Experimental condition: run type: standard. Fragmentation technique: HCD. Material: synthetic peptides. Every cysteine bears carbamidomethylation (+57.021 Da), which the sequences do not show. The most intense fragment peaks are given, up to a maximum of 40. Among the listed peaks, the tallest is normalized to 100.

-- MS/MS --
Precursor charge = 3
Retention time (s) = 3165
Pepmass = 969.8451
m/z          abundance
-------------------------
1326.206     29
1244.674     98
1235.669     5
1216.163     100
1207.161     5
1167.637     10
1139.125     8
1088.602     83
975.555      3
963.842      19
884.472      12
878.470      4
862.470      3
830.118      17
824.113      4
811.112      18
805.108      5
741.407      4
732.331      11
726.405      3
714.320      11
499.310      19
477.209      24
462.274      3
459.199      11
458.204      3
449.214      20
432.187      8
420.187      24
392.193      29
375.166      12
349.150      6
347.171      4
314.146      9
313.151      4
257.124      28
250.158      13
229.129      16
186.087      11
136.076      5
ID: AGGAYGPGTPELLLEGAETVTPVLDPARR, probable, 90%
Mods: none; Calculated mass: 2906.5138 Da; Mass error: -0.1 ppm; Bond coverage: 12 of 28
Peak identities: 499.310 is y4, 250.158 is y4++, 462.274 is y8++, 741.407 is y14++, 862.470 is y16++, 975.555 is y18++, 1088.602 is y20++, 1139.125 is y21++, 1167.637 is y22++, 1216.163 is y23++, 1244.674 is y24++, 1326.206 is y25++, 186.087 is b3, 257.124 is b4, 420.187 is b5, 477.209 is b6, 732.331 is b9, 1207.161 is y23-H2O++, 1235.669 is y24-H2O++, 459.199 is b6-H2O, 714.320 is b9-H2O, 229.129 is a4, 392.193 is a5, 449.214 is a6, 963.842 is p-H2O+++, 313.151 is internal GPGT, 349.150 is internal GGAY, 375.166 is internal YGPG, 136.076 is imm. Y